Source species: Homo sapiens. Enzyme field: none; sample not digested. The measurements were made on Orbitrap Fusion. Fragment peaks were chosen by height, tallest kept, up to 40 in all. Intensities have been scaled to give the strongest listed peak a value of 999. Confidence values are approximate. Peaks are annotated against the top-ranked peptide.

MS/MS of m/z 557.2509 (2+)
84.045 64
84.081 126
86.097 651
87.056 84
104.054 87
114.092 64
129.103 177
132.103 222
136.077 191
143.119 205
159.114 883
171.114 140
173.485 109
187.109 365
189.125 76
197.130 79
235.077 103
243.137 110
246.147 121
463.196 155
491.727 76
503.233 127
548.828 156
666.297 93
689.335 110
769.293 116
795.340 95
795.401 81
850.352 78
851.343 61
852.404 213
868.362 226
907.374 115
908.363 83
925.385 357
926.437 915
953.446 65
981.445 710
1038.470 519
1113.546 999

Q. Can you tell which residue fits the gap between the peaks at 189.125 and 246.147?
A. The match is glycine (G): gap 57.022, residue mass 57.021.

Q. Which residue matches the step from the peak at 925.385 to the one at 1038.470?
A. It works out to 113.085, which fits leucine or isoleucine (L/I) (residue mass 113.084).

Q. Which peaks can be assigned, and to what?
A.
86.097 → immonium L/I
87.056 → immonium N
104.054 → immonium M
171.114 → y(2)-H2O
189.125 → y(2)
235.077 → b(2)
246.147 → y(3)
769.293 → b(7)
850.352 → b(8)-H2O
851.343 → b(8)-NH3
868.362 → b(8)
907.374 → b(9)-H2O
908.363 → b(9)-NH3
925.385 → b(9)
1038.470 → b(10)

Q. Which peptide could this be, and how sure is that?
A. SM[+15.9949]MSTNTVGLG
Confidence: 0.85
Next best: SMM[+15.9949]STNTVGLG (confidence 0.10)
Localization is not certain.
Probably mixed in: SVMDKQYEI [z=2] - y(1) 132.103, b(2) 187.109, b(6) 689.335, y(6) 795.401, b(7) 852.404, y(7) 926.437, b(8) 981.445